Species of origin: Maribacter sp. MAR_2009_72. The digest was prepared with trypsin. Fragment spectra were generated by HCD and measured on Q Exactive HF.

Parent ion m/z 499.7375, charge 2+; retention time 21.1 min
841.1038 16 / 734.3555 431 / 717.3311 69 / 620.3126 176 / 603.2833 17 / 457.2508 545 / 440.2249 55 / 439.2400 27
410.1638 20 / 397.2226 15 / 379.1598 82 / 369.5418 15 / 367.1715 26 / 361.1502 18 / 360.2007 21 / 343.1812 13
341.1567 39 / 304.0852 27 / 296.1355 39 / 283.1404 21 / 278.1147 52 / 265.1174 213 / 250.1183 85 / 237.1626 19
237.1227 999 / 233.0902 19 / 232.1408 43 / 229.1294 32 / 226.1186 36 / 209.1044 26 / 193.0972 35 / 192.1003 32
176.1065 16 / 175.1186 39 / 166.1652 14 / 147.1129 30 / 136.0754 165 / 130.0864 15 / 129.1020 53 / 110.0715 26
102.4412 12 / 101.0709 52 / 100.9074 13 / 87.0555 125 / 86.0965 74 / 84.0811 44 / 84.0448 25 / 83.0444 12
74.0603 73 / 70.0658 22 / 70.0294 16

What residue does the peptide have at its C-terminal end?
It is arginine (R).

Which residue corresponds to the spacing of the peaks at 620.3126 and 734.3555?
The gap is 114.0429, which matches asparagine (N), residue mass 114.0429.

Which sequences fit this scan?
TYNYPQGR
Confidence: 99%
Next best: none in contention

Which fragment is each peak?
imm P: 70.0658
a1: 74.0603
imm Q-NH3: 84.0448
imm N: 87.0555
imm Q: 101.0709
imm Y: 136.0754
y1: 175.1186
internal PQ: 226.1186
y4++: 229.1294
y2: 232.1408
a2: 237.1227
internal YN-CO: 250.1183
b2: 265.1174
internal YN: 278.1147
internal PQG: 283.1404
y3: 360.2007
b3-H2O: 361.1502
b3: 379.1598
y4-H2O: 439.2400
y4-NH3: 440.2249
y4: 457.2508
y5-NH3: 603.2833
y5: 620.3126
y6-NH3: 717.3311
y6: 734.3555